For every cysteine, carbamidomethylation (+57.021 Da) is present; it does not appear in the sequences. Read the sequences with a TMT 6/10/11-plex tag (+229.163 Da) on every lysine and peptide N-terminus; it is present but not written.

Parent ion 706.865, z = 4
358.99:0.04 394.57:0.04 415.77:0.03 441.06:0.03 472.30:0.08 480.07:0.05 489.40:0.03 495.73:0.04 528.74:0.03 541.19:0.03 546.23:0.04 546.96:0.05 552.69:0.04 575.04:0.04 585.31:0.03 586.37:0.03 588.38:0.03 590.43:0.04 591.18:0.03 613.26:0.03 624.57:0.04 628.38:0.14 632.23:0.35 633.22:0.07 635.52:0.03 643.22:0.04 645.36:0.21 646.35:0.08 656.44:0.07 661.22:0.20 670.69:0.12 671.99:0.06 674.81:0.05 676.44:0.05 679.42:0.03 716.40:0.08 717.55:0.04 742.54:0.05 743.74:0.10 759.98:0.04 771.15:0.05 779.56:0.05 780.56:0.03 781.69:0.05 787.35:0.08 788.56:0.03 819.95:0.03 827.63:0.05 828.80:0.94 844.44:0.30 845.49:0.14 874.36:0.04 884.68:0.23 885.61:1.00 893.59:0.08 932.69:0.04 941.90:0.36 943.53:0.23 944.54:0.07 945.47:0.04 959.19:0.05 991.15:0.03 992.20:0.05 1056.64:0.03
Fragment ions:
588.38  y4
645.36  y5 +G
716.40  y6 +A
787.35  y7 +A
844.44  y8 +G
943.53  y9 +V
472.30  y9++
1056.64  y10 +I
632.23  b8++
661.22  b9++ +G
828.80  b12++ +YGD
941.90  b14++ +II
991.15  b15++ +V
628.38  y5-NH3
646.35  y5 isotope
717.55  y6 isotope
845.49  y8 isotope
944.54  y9 isotope
Sequence: KAGDFNGDGYGDIIVGAAGFEHR [99%]
Mods: only the fixed ones
Monoisotopic mass: 2823.4346 Da
Matched intensity: 51%
Bond coverage: 10 of 22
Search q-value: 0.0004
Source protein: Integrin alpha-2 domain-containing protein (PECAL_4P08630, A0A8J2X0J0)
Measured neutral mass: 2823.431 Da
Order not shown by the fragments: K1-D8, Y10-D12, F20-R23

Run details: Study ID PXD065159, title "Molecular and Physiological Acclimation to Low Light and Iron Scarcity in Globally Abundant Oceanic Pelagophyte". Organism(s): Pelagomonas calceolata. Sample conditions: strain: CCMP1756; material: cells; medium: Aquil synthetic seawater; mixed conditions: iron replete, deplete and resupply at high and low light, day and night, plus pooled reference; fraction: 9. Protease used: trypsin. How were the spectra acquired? On LTQ Orbitrap Velos, using CID. The fragment scans are low resolution (about ±0.5 m/z).